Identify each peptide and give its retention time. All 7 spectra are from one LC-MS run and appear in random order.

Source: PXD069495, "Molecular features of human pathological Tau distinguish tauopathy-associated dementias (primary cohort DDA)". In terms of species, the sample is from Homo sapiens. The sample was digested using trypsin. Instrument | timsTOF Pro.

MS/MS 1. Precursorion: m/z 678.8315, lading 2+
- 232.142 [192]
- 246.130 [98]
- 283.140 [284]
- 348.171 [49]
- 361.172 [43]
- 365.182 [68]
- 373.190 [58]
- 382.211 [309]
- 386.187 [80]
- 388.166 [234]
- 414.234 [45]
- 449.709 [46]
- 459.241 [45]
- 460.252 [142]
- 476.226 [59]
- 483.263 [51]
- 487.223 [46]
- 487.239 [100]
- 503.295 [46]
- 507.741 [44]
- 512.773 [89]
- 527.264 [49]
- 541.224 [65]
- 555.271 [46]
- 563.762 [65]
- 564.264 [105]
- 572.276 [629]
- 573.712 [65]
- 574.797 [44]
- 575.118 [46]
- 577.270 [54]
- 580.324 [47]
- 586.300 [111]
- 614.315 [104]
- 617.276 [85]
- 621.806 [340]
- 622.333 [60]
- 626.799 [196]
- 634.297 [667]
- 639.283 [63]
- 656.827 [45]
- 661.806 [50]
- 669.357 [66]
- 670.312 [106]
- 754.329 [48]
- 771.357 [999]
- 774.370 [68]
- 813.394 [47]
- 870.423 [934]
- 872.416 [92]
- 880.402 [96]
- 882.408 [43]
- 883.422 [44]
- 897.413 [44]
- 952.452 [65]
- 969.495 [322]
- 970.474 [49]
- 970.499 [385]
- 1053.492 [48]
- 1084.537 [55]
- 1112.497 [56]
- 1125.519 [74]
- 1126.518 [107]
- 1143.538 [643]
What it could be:
1. NVC(+71.04)VVHC(+71.04)LDGR	almost certain
Marked peaks:
771.357 y6
870.423 y7
634.297 y5
1143.538 y9
572.276 y9^2
970.499 y8 isotope
621.806 y10^2
969.495 y8
388.166 b3
232.142 y2
460.252 y4
586.300 b5
1126.518 y9-17
670.312 parent-17^2
487.239 b4
617.276 y5-17
386.187 y6^2
1125.519 b9
563.762 y9-17^2
952.452 y8-17
373.190 int(VC(+71.04)V)
754.329 y6-17
459.241 a4
897.413 b7
Retention time: 32.3 min

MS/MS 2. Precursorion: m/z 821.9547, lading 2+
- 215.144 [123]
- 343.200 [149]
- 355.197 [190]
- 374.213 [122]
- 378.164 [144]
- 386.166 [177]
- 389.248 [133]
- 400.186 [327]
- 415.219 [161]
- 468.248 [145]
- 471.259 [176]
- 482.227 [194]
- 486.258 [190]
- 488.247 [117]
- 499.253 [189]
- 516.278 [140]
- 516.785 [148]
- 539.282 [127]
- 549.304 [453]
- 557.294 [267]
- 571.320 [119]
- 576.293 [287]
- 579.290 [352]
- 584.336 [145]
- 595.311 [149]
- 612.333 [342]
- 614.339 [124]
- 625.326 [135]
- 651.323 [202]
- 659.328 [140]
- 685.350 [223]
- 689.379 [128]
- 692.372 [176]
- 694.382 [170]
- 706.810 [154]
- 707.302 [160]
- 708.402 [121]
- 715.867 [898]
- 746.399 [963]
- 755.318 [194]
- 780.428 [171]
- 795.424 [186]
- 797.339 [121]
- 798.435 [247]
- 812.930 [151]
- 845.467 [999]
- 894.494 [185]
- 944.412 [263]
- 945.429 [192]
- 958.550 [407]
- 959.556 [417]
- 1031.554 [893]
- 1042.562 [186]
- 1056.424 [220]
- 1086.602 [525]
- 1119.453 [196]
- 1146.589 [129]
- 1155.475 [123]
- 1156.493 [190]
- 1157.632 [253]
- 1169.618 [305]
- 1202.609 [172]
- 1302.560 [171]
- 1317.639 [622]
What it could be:
1. SVLDAAQIVGLNC(+71.04)LR	almost certain
Marked peaks:
845.467 y7
746.399 y6
1086.602 y9
959.556 y8 isotope
958.550 y8
576.293 y4
557.294 b6
798.435 b8
685.350 b7
486.258 b5
386.166 int(DAAQ)
780.428 b8-18
415.219 b4
468.248 b5-18
689.379 y5
539.282 b6-18
Probably mixed in: SALTVQFVTGTFIEK/2 at m/z 820.95, with y6 694.382, y7 795.424, y8 894.494, y10 1169.618
Retention time: 84.7 min

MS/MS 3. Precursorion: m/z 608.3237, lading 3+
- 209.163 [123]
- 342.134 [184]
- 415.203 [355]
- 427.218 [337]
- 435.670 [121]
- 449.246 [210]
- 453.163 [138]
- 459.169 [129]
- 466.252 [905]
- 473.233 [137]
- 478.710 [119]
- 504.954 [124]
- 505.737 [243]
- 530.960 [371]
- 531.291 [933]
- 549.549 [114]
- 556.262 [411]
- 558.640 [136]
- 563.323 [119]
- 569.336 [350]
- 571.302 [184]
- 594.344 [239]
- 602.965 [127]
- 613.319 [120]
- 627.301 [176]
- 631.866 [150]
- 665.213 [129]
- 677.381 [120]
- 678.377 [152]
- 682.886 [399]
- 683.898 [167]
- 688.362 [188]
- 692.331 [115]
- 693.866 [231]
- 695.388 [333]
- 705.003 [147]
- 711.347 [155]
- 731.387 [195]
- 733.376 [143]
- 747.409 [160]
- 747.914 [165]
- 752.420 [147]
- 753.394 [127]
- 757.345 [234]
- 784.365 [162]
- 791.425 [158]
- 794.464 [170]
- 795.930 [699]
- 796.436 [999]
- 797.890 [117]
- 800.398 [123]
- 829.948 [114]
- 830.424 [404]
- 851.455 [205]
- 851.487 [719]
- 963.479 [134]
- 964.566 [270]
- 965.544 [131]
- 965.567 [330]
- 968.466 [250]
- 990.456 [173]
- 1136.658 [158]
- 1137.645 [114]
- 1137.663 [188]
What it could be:
1. MTPEDLTAIGVTKPGHR	almost certain
Marked peaks:
796.436 y15^2 isotope
466.252 y4
851.487 y8
795.930 y15^2
556.262 int(PEDLT)
682.886 y13^2
530.960 y15^3
695.388 y6
965.567 y9 isotope
964.566 y9
594.344 y5
1137.663 y11 isotope
627.301 int(PEDLTA)
794.464 y7
747.914 y14^2 isotope
747.409 y14^2
1136.658 y11
678.377 y6-17
677.381 y6-18
Retention time: 48.1 min

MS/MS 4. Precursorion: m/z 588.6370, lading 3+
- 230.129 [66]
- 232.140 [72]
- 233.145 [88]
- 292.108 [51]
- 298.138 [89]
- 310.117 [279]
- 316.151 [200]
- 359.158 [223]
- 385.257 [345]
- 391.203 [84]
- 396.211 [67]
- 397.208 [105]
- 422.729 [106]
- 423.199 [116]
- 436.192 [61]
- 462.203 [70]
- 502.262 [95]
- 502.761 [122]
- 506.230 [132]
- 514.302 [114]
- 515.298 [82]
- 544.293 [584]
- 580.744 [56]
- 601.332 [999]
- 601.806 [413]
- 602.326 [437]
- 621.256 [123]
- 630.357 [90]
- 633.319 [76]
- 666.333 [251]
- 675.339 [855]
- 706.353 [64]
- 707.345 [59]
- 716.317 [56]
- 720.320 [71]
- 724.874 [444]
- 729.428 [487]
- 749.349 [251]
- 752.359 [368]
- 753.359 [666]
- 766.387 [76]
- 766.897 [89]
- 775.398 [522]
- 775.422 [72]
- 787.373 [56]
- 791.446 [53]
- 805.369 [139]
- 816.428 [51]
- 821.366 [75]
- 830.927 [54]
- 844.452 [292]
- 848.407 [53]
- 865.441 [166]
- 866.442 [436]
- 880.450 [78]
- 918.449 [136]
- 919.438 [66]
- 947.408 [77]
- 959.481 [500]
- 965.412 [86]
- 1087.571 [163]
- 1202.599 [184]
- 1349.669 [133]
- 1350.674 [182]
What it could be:
1. DVTVFDKDDKSEPIR	almost certain
Marked peaks:
601.332 y5
675.339 y11^2
544.293 y9^2
775.398 y13^2
959.481 y8
729.428 y6
724.874 y12^2
601.806 y10^2
385.257 y3
844.452 y7
666.333 y11-18^2
359.158 int(DKD)
316.151 b3
1202.599 y10
1350.674 y11 isotope
1087.571 y9
1349.669 y11
514.302 y4
422.729 y7^2
397.208 b4-18
298.138 b3-18
766.387 y13-18^2
Retention time: 38.2 min

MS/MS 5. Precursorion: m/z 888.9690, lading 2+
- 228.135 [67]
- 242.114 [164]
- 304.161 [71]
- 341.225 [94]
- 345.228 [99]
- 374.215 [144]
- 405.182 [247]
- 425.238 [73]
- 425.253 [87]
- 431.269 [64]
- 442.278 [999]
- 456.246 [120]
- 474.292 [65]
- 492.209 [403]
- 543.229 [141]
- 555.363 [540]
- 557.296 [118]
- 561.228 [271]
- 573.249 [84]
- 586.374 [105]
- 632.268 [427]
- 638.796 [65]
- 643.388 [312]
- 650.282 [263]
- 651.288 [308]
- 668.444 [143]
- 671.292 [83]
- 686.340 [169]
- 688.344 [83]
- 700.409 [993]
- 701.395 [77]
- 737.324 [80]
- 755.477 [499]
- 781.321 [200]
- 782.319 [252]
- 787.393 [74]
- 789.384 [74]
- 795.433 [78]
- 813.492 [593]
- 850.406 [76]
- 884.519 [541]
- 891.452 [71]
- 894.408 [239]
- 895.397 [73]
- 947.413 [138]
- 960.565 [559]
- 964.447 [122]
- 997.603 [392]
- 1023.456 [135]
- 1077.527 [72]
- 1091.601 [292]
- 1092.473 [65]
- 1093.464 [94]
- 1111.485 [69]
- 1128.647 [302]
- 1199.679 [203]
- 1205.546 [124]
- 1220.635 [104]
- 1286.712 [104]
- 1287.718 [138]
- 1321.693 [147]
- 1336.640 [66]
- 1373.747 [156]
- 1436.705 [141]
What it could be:
1. LNLDTEMFIGGLVGAAR	almost certain
Marked peaks:
700.409 y8
813.492 y9
960.565 y10
643.388 y7
1091.601 y11
686.340 b6
1321.693 y13
374.215 y4
1436.705 y14
947.413 b8-17
964.447 b8
456.246 b4
557.296 b5
586.374 y6
1220.635 y12
341.225 b3
1077.527 b9
228.135 b2
Retention time: 97.2 min

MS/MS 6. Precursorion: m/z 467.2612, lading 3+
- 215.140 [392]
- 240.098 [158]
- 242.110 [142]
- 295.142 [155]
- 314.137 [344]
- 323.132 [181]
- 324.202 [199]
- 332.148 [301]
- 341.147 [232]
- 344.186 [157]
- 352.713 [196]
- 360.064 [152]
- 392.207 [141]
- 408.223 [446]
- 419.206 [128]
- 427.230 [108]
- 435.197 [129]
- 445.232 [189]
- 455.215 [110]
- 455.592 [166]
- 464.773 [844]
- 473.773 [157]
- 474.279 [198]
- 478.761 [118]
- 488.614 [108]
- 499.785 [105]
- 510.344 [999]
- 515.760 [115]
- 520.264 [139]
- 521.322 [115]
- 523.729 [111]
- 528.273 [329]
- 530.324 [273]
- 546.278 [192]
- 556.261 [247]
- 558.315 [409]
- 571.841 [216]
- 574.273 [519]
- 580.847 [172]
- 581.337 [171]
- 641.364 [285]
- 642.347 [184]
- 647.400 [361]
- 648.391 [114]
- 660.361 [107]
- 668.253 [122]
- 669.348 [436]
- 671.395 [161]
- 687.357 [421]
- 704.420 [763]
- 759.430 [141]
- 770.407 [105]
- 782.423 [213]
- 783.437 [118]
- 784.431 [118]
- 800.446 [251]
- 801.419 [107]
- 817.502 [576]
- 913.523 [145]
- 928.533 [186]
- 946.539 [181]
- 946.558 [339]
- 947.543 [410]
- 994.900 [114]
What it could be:
1. (-17.03)-QQTIELGHHILK	almost certain
Marked peaks:
510.344 y4
464.773 y8-18^2
704.420 y6
817.502 y7
647.400 y5
332.148 int(GHH)
530.324 y9^2
341.147 b3
571.841 y10-18^2
324.202 y5^2
352.713 y6^2
445.232 int(LGHH)
928.533 y8-18
323.132 b3-18
946.539 y8
580.847 y10^2
240.098 b2
473.773 y8^2
521.322 y9-18^2
Retention time: 44.6 min

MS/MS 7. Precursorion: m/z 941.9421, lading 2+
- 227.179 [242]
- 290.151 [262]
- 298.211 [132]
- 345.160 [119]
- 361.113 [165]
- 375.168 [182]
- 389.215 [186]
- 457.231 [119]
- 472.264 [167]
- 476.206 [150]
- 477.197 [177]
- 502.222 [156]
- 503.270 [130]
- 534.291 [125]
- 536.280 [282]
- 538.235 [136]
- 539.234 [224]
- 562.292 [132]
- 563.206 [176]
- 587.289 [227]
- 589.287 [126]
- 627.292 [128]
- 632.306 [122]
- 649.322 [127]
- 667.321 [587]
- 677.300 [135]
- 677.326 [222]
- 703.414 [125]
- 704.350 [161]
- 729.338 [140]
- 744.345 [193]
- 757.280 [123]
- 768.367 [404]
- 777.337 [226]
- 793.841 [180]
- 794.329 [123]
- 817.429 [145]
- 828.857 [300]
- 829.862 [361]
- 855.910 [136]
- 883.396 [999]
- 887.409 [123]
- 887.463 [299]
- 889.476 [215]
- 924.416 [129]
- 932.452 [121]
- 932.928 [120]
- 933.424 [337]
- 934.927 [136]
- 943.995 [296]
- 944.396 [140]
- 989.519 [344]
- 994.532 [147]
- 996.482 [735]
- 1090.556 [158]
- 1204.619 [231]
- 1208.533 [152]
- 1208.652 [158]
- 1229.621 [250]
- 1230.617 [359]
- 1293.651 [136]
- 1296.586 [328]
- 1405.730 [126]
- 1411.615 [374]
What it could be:
1. LLAC(+71.04)DGNEIDTMFVDR	almost certain
Marked peaks:
883.396 y7
996.482 y8
667.321 y5
768.367 y6
1411.615 y12
933.424 parent-17^2
1296.586 y11
828.857 y14^2
536.280 y4
290.151 y2
227.179 b2
587.289 b5
389.215 y3
472.264 b4
298.211 b3
649.322 y5-18
887.409 b8
932.928 parent-18^2
Retention time: 75.9 min